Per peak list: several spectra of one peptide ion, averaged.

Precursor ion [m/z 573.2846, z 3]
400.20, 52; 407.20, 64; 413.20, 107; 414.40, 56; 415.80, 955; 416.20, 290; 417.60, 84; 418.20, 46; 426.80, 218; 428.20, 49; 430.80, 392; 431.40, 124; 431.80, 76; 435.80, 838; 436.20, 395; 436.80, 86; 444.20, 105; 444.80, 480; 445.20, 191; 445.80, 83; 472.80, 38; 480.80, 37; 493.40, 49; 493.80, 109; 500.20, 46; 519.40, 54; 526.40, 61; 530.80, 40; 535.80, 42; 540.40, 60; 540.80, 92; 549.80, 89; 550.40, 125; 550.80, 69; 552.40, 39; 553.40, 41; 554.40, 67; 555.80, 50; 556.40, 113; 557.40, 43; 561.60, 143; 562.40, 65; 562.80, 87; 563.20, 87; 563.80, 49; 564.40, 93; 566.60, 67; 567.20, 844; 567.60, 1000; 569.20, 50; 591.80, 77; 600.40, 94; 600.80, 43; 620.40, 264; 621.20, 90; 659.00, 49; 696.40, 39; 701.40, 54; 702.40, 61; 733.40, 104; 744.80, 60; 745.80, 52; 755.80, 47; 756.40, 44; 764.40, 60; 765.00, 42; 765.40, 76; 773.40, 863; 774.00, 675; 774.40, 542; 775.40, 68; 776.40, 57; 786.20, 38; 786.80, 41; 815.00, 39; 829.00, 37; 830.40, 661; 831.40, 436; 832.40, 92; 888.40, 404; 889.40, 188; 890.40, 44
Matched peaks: [(620.40, "y(5)"), (733.40, "y(6) +I"), (830.40, "y(7) +P"), (415.80, "y(7)^2"), (773.40, "y(14)^2"), (888.40, "b(9)"), (444.80, "b(9)^2"), (600.40, "b(12)^2 +PIT"), (540.80, "b(11)-18^2"), (549.80, "b(11)^2 or y(15)^3"), (567.60, "parent-18^3"), (831.40, "y(7) isotope"), (889.40, "b(9) isotope")]
Suggested sequence: ATGSSSHFLPITQEDK (prob. 99%)
Chemical formula: C74H116N20O27
Calculated monoisotopic mass: 1716.8319 Da
Intensity explained: 41%

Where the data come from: This one is from Danio rerio. Fragmentation = CID. MS2 resolution: low (0.5 m/z tolerance).